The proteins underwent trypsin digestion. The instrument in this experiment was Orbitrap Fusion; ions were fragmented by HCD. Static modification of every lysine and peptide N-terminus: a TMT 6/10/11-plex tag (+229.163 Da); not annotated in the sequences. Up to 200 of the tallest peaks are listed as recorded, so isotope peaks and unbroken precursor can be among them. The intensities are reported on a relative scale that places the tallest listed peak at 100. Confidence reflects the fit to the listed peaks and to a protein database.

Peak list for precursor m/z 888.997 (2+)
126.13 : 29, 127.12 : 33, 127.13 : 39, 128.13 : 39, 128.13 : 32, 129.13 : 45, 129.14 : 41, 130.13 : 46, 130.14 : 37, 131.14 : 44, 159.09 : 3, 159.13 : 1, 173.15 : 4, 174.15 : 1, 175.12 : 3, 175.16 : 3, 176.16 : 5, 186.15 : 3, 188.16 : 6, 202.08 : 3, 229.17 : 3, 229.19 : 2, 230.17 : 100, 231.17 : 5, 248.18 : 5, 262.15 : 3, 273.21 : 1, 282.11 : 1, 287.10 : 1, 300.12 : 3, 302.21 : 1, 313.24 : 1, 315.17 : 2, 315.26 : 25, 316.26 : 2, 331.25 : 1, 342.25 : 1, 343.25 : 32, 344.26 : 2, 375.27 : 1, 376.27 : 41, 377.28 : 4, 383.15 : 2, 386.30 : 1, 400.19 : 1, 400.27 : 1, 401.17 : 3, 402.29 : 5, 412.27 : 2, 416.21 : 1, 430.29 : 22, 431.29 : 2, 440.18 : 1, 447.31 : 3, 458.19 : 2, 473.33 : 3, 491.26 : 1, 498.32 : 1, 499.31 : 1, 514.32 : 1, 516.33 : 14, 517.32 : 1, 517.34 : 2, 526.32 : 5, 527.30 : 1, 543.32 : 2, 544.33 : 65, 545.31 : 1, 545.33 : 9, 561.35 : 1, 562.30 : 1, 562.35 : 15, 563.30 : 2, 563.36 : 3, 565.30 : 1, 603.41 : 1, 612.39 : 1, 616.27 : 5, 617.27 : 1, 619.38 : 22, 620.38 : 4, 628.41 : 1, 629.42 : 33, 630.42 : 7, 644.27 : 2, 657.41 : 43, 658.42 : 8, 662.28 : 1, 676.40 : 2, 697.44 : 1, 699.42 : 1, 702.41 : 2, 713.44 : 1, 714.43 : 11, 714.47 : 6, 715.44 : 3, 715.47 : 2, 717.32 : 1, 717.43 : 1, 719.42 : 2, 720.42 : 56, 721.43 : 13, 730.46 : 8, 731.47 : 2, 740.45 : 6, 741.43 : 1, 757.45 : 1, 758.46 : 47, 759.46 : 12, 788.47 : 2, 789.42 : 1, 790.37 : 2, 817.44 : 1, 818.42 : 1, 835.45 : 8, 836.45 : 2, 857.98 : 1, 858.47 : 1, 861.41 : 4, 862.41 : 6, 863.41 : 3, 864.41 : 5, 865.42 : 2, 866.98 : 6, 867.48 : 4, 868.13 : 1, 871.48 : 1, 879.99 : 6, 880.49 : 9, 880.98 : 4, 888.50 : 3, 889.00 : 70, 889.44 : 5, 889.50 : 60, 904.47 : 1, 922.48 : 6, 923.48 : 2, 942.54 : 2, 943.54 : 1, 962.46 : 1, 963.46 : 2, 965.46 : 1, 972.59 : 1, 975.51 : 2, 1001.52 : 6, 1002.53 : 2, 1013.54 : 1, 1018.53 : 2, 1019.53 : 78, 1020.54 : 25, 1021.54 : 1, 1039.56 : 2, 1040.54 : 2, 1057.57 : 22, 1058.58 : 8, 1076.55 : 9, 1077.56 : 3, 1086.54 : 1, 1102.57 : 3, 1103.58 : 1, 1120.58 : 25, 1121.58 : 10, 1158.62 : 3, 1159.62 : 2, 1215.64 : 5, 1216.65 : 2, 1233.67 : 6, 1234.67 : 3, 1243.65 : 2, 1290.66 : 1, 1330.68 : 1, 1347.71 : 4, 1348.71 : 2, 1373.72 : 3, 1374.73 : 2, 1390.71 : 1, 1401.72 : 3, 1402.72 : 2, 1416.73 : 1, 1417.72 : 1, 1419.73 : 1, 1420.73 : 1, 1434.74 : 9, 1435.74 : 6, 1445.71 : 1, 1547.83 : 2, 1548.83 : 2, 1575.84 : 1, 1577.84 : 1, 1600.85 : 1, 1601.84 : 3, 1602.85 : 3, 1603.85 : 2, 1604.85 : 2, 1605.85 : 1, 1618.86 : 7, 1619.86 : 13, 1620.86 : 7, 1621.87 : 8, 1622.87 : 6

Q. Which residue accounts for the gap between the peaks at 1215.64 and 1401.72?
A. It works out to 186.08, which fits tryptophan (W) (residue mass 186.08).

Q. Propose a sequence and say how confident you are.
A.
- LSNITPSDTGWK - almost certain, 99%

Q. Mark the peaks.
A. reporter (126.13) | reporter (127.12) | reporter (127.13) | reporter (128.13) | reporter (128.13) | reporter (129.13) | reporter (129.14) | reporter (130.13) | reporter (130.14) | reporter (131.14) | immonium W (159.09) | int. SN (202.08) | tag ion (230.17) | tag ion M+1 (231.17) | int. PSD-H2O (282.11) | int. PSD (300.12) | int. SNI (315.17) | a1 (315.26) | a1 M+1 (316.26) | b1 (343.25) | b1 M+1 (344.26) | y1 (376.27) | y1 M+1 (377.28) | int. TPSD (401.17) | a2 (402.29) | b2-H2O (412.27) | int. SNIT (416.21) | b2 (430.29) | b2 M+1 (431.29) | int. PSDTG (458.19) | a3 (516.33) | a3 M+1 (517.34) | b3-H2O (526.32) | b3-NH3 (527.30) | b3 (544.33) | b3 M+1 (545.33) | y2 (562.35) | y2 M+1 (563.36) | y3 (619.38) | y3 M+1 (620.38) | a4 (629.42) | a4 M+1 (630.42) | int. PSDTGW (644.27) | b4 (657.41) | b4 M+1 (658.42) | y4-H2O (702.41) | y4 (720.42) | y4 M+1 (721.43) | a5 (730.46) | a5 M+1 (731.47) | b5-H2O (740.45) | b5-NH3 (741.43) | b5 (758.46) | b5 M+1 (759.46) | y5-H2O (817.44) | y5-NH3 (818.42) | y5 (835.45) | y5 M+1 (836.45) | prec-H2O^2+ (879.99) | prec-NH3^2+ (880.49) | prec-NH3^2+ M+1 (880.98) | prec^2+ (889.00) | prec^2+ M+1 (889.50) | y6-H2O (904.47) | y6 (922.48) | y6 M+1 (923.48) | b7 (942.54) | b7 M+1 (943.54) | y7-H2O (1001.52) | y7-H2O M+1 (1002.53) | y7 (1019.53) | y7 M+1 (1020.54) | y7 M+2 (1021.54) | b8-H2O (1039.56) | b8-NH3 (1040.54) | b8 (1057.57) | b8 M+1 (1058.58) | y8-H2O (1102.57) | y8-H2O M+1 (1103.58) | y8 (1120.58) | y8 M+1 (1121.58) | b9 (1158.62) | b9 M+1 (1159.62) | b10 (1215.64) | b10 M+1 (1216.65) | y9 (1233.67) | y9 M+1 (1234.67) | y10-NH3 (1330.68) | y10 (1347.71) | y10 M+1 (1348.71) | a11 (1373.72) | a11 M+1 (1374.73) | b11 (1401.72) | b11 M+1 (1402.72) | y11-H2O (1416.73) | y11-NH3 (1417.72) | y11 (1434.74) | y11 M+1 (1435.74)

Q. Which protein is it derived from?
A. Choline O-acetyltransferase (ChAT, P07668), residues 51 to 62.

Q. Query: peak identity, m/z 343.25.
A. m/z 343.25: b1, the first residue (L), charge 1+.

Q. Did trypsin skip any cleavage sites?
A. No missed cleavages.